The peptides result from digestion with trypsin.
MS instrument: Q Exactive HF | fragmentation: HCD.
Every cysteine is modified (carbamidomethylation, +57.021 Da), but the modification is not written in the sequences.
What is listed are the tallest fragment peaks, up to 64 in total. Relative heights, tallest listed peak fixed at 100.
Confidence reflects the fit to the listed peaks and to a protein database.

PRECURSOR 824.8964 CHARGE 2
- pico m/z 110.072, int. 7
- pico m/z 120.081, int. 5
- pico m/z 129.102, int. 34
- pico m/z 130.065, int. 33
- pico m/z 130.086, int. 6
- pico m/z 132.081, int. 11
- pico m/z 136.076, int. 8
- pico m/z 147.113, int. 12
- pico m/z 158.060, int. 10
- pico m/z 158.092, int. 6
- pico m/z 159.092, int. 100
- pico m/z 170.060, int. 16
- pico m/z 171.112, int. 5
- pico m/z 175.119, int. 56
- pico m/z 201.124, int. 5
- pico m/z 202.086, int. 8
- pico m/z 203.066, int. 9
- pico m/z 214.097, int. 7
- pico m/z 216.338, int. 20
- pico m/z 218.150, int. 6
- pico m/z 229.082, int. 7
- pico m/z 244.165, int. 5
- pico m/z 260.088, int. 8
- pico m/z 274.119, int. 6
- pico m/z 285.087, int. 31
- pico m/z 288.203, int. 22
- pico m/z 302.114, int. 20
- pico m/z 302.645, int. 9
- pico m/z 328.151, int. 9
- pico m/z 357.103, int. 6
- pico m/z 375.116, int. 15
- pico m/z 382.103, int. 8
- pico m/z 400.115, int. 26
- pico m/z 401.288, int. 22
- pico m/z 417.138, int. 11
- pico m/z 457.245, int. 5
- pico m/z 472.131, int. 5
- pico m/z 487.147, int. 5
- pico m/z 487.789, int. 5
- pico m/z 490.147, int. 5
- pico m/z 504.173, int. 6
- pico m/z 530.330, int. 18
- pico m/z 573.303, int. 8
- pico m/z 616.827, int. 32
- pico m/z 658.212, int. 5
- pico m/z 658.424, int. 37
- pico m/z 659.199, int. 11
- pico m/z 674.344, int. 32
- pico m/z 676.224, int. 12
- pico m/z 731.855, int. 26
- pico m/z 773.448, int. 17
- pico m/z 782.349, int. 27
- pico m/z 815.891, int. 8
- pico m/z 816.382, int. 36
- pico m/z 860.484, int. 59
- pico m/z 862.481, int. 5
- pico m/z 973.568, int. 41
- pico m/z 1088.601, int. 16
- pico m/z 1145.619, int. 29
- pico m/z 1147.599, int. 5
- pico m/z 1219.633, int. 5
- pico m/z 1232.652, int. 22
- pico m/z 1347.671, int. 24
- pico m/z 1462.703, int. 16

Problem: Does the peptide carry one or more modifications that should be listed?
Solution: The answer is no.

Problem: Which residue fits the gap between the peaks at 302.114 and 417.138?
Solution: The gap amounts to 115.024; the matching residue is aspartate (D) at residue mass 115.027.

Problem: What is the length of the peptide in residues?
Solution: It contains 14 residues.

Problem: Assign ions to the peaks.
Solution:
y_1 175.119
y_2 288.203
y_3 401.288
y_4 530.330
y_5 658.424
y_6 773.448
y_7 860.484
y_8 973.568
y_9 1088.601
y_10 1145.619
y_11 1232.652
y_11²⁺ 616.827
y_12 1347.671
y_12²⁺ 674.344
y_13 1462.703
y_13²⁺ 731.855
b_2 302.114
b_3 417.138
b_4 504.173
b_6 676.224
y_1-NH3 158.092
b_6-H2O 658.212
a_2 274.119
p-H2O²⁺ 815.891
p-NH3²⁺ 816.382
internal LS 201.124
internal DS 203.066
internal DSG 260.088
internal DDSG 375.116
W immonium 159.092

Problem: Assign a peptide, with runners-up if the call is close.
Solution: {"WDDSGDLSDKEIIR": "very high"}

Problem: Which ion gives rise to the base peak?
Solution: The m/z 159.092 peak is W immonium, meaning the immonium ion of tryptophan.

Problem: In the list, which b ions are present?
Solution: b2, b3, b4 and b6.

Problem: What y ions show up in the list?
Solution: y1, y2, y3, y4, y5, y6, y7, y8, y9, y10, y11, y12 and y13.